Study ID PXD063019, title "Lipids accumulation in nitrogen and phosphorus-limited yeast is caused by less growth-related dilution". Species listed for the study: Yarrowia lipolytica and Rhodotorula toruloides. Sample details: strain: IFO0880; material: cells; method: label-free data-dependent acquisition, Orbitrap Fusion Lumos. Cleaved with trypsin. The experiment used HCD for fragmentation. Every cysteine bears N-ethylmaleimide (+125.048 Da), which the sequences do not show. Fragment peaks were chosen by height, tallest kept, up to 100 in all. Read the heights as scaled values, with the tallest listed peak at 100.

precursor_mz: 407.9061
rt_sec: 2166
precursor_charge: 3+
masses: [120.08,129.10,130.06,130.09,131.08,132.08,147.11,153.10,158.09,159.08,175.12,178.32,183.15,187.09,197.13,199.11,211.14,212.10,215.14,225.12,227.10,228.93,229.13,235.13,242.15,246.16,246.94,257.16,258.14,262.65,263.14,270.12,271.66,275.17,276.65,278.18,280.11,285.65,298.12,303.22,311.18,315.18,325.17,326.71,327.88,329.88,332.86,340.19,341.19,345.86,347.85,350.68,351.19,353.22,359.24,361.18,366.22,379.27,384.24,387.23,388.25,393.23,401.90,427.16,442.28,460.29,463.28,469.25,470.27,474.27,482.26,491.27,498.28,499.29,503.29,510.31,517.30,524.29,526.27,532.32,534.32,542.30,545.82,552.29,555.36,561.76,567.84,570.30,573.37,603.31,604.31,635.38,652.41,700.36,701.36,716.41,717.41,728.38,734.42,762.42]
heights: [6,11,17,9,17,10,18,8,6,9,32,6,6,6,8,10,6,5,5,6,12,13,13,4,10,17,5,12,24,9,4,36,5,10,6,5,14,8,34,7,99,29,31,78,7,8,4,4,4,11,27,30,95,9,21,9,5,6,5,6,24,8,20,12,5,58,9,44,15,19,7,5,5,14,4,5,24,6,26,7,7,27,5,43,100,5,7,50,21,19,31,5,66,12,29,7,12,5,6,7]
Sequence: no confident match
Measured neutral mass: 1220.696 Da